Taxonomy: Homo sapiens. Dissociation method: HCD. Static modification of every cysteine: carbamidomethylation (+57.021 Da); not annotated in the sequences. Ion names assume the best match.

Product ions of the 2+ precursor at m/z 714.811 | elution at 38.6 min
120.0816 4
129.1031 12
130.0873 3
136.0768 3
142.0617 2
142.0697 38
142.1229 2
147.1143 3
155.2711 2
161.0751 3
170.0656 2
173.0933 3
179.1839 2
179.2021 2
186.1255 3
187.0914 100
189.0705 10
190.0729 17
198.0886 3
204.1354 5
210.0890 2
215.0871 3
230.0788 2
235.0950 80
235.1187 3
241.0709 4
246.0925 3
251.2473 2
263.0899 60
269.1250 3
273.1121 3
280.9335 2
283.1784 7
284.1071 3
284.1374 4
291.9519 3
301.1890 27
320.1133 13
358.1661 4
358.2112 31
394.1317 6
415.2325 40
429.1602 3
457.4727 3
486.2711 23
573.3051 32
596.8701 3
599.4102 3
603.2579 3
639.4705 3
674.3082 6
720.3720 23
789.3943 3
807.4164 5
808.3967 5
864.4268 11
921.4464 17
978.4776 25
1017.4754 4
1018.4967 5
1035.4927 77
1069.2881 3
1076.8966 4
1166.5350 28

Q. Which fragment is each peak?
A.
m/z 147.1143: y1 +K
m/z 204.1354: y2 +G
m/z 301.1890: y3 +P
m/z 358.2112: y4 +G
m/z 415.2325: y5 +G
m/z 486.2711: y6 +A
m/z 573.3051: y7 +S
m/z 720.3720: y8 +F
m/z 864.4268: y10 +GS
m/z 921.4464: y11 +G
m/z 978.4776: y12 +G
m/z 1035.4927: y13 +G
m/z 1166.5350: y14 +M
m/z 263.0899: b2 +MM
m/z 394.1317: b3 +M
m/z 129.1031: y1-H2O
m/z 130.0873: y1-NH3
m/z 186.1255: y2-H2O
m/z 283.1784: y3-H2O
m/z 789.3943: y9-H2O
m/z 1017.4754: y13-H2O
m/z 235.0950: a2
m/z 161.0751: int(MG-CO)
m/z 189.0705: int(MG)
m/z 246.0925: int(MGG)
m/z 269.1250: int(GGPG)
m/z 320.1133: int(MMG)
m/z 120.0816: immonium F

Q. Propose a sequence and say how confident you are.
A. MMMGGGGSFSAGGPGK
Confidence in the match: 0.99